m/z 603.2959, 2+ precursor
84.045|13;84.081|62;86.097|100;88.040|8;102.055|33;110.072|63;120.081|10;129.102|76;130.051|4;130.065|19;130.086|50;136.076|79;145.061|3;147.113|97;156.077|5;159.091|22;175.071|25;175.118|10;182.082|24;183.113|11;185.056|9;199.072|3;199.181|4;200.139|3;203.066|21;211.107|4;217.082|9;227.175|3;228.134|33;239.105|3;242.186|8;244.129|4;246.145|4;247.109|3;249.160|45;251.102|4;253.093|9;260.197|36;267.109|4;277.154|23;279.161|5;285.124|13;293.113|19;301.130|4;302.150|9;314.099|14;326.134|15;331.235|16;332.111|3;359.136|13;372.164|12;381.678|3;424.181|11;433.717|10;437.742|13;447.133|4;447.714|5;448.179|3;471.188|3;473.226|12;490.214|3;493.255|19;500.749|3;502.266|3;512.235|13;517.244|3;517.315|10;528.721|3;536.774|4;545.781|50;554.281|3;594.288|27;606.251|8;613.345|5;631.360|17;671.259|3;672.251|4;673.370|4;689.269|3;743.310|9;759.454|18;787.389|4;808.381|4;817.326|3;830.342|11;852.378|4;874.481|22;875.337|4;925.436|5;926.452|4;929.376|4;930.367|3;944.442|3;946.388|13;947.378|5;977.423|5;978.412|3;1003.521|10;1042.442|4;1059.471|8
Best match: DSEDKNWALK [99%]
Precursor error: +4.0 ppm
Bonds covered: 9 of 9
Protein: Peregrin (BRPF1, P55201)
Location: 576-585
Organism: Homo sapiens
Neutral mass: 1204.577 Da
Order taken from the database: none
Fragment matches: E-H2O immonium = 84.045; K-NH3 immonium = 84.081; L/I immonium = 86.097; a1 = 88.040; E immonium = 102.055; y1-H2O = 129.102; y1-NH3 = 130.086; y1 = 147.113; W immonium = 159.091; a2 = 175.071; b2-H2O = 185.056; SE-H2O internal = 199.072; b2 = 203.066; SE internal = 217.082; y2-H2O = 242.186; DK internal = 244.129; y2 = 260.197; NW internal = 301.130; b3-H2O = 314.099; y3 = 331.235; b3 = 332.111; NWA internal = 372.164; y7^2+ = 437.742; b4 = 447.133; y8-H2O^2+ = 493.255; y8^2+ = 502.266; y4 = 517.315; y9-H2O^2+ = 536.774; y9^2+ = 545.781; prec-H2O^2+ = 594.288; y5 = 631.360; b6-H2O = 671.259; b6-NH3 = 672.251; b6 = 689.269; y6 = 759.454; y7 = 874.481; b7 = 875.337; b8-NH3 = 929.376; b8 = 946.388; y8 = 1003.521; b9-NH3 = 1042.442; b9 = 1059.471

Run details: The biological source of the sample is Homo sapiens. Recorded for this sample: material: peripheral blood mononuclear cell nuclear extract; treatment: none (nuclear proteome); extract: nuclear extract, FASP digest; method: label-free, SAX fractionation; fraction: SAX pH 6. The digest was prepared with trypsin. These are HCD spectra.